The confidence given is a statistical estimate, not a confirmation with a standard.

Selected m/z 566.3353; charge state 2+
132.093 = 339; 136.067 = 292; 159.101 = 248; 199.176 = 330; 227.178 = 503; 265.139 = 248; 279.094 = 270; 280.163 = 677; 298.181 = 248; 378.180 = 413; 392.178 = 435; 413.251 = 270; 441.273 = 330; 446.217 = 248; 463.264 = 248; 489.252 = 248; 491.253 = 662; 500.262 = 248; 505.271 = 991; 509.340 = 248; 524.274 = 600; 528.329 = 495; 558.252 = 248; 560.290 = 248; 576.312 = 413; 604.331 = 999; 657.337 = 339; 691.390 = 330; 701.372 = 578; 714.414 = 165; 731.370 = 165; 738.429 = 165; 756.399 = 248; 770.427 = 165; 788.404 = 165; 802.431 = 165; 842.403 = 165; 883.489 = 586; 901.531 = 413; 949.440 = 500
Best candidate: LIVDYPISVL, 45%; LIVDYPLSVL, 45%
Observed mass: 1130.656 Da
Ion assignments for the first candidate: {"199.176": "a(2)", "227.178": "b(2)", "441.273": "b(4)", "528.329": "y(5)", "604.331": "b(5)", "691.390": "y(6)", "701.372": "b(6)", "788.404": "y(7)-H2O", "883.489": "b(8)-H2O"}

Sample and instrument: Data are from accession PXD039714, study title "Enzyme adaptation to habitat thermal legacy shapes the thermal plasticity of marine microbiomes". Recorded for this sample: organism: marine sediment microbial community; material: marine sediment proteome. The peptides result from digestion with trypsin. Acquired on TripleTOF 5600.